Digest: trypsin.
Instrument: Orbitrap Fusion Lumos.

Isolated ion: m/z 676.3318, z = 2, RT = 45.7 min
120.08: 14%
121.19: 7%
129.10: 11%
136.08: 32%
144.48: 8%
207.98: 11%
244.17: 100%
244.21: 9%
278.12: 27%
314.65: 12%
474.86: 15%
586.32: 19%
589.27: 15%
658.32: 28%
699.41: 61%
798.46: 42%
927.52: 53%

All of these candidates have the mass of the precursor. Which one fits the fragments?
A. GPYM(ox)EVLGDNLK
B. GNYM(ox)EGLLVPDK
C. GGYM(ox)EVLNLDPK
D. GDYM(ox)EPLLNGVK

Best fit: C

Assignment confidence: 0.99
Labelled peaks:
129.10: y1-H2O
136.08: imm. Y
244.17: y2
278.12: b3
586.32: y5
699.41: y6
798.46: y7
927.52: y8